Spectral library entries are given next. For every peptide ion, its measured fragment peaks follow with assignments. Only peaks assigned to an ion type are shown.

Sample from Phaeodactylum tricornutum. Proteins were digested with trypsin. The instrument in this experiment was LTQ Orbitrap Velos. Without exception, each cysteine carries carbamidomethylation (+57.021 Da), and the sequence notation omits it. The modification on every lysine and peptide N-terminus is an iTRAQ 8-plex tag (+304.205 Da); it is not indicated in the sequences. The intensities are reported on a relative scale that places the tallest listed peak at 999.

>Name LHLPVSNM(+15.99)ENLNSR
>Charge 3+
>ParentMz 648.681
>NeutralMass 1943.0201
#peak_mz,RelativeIntensity,ion
110.071,497,H immonium
169.133,344,internal PV-CO
175.119,74,y1
197.129,143,internal PV
223.155,41,internal HL-CO
251.150,53,internal HL
262.151,42,y2
278.180,999,b2^2
284.160,64,internal PVS
305.210,101,whole tag
334.722,424,b3^2
376.194,85,y3
383.247,121,b4^2
390.299,57,a1
418.293,816,b1
432.782,115,b5^2
489.280,77,y4
524.314,31,b7-H2O^2
533.320,65,b7^2
555.353,888,b2
603.320,147,y5
606.797,110,y11-CH4SO^2
627.349,38,prec-CH4SO^3
630.289,64,y11-NH3^2
638.801,257,y11^2
640.443,133,a3
668.436,453,b3
732.363,229,y6
815.399,84,y7-CH4SO
879.399,70,y7
929.446,100,y8-CH4SO
993.446,74,y8
1016.476,351,y9-CH4SO
1063.448,44,y9-NH3
1080.472,311,y9
1115.543,114,y10-CH4SO
1179.543,86,y10
1212.595,429,y11-CH4SO
1259.574,32,y11-NH3
1276.595,246,y11
Chance of being right: 0.99

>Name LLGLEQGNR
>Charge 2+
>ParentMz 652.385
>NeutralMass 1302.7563
#peak_mz,RelativeIntensity,ion
112.087,167,R-NH3 immonium
158.092,211,y1-NH3
175.119,746,y1
272.136,219,y2-NH3
284.199,126,internal LGL
300.153,97,internal GLE
346.183,154,y3
390.299,153,a1
418.294,751,b1
457.216,155,y4-NH3
474.242,513,y4
531.376,153,b2
588.398,177,b3
603.285,123,y5
773.391,698,y7
886.474,999,y8
Chance of being right: 0.99

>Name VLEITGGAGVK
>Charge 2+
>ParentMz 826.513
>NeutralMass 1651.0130
#peak_mz,RelativeIntensity,ion
129.102,43,internal GV-CO
157.097,62,internal GV
215.138,30,internal IT
243.133,49,internal LE
305.209,257,whole tag
376.283,190,a1
404.277,999,b1
451.314,406,y1
489.371,44,a2
517.361,314,b2
550.383,63,y2
607.404,162,y3
618.411,101,a3
646.403,652,b3
678.437,37,y4
731.491,36,a4
735.467,39,y5
759.488,187,b4
792.481,121,y6
842.529,43,b5-H2O
860.532,86,b5
893.530,144,y7
974.579,73,b7
1006.608,69,y8
1045.618,57,b8
1102.633,111,b9
1135.661,63,y9
1201.691,35,b10
1248.745,67,y10
Chance of being right: 0.99

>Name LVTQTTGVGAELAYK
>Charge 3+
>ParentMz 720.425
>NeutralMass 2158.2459
#peak_mz,RelativeIntensity,ion
101.071,88,Q immonium
129.066,126,internal GA
136.076,200,Y immonium
201.086,102,internal AE
258.108,170,internal GAE
305.209,264,whole tag
418.292,317,b1
451.314,747,y1
517.363,469,b2
614.378,999,y2
618.409,156,b3
685.416,895,y3
746.469,255,b4
798.500,348,y4
829.505,94,b5-H2O
847.518,174,b5
927.544,143,y5
948.560,147,b6
987.577,104,b7-H2O
1005.585,751,b7
1055.597,242,y7
1104.660,285,b8
1161.673,102,b9
1295.718,154,y10-NH3
1361.765,156,b11
Chance of being right: 0.99

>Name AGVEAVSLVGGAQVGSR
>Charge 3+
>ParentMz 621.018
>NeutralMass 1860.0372
#peak_mz,RelativeIntensity,ion
157.097,90,internal GV
158.092,40,y1-NH3
175.119,200,y1
305.209,135,whole tag
319.172,54,y3
376.248,95,b1
418.239,49,y4
433.266,82,b2
532.337,146,b3
546.297,47,y5
617.337,42,y6
661.379,391,b4
674.357,263,y7
731.379,999,y8
732.416,396,b5
830.449,400,y9
831.483,137,b6
900.508,385,b7-H2O
918.518,184,b7
943.534,77,y10
1013.599,92,b8-H2O
1030.566,177,y11
1031.590,88,b8
Chance of being right: 0.99